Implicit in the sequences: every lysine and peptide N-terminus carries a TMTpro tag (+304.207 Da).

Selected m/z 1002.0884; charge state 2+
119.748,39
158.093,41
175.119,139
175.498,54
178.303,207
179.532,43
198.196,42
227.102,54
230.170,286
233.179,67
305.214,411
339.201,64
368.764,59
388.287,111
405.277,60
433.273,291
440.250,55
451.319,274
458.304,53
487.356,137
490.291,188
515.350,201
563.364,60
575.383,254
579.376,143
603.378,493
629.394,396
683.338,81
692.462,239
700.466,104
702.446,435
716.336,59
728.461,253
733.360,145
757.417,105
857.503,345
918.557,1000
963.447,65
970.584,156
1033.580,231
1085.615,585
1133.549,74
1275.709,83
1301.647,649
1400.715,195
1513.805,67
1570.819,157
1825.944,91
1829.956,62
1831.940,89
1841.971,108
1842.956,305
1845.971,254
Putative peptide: PLNVEIDPEIQK (likely) / PLNVELDPEIQK (long shot)
Mass alone cannot separate the I and L versions.
Observed mass: 2002.162 Da
Fragment annotation for the leading candidate: {"y1": 451.319, "y2": 579.376, "y3": 692.462, "y5": 918.557, "y6": 1033.580, "y8": 1275.709, "b2": 515.350, "b3": 629.394, "b4": 728.461, "b5": 857.503, "b6": 970.584, "b7": 1085.615, "a2": 487.356, "a4": 700.466, "whole tag": 305.214}

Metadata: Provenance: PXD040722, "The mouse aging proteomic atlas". organism=Mus musculus. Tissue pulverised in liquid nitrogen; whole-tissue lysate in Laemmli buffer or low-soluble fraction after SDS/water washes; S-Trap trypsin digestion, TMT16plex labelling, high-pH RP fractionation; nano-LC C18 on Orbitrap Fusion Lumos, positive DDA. Sample conditions: strain: C57BL/6J; genotype: wild type; mixed in run: ages 6, 15, 24 and 30 months. The digest was prepared with trypsin. The mass spectrometer used for acquisition was Orbitrap Fusion Lumos.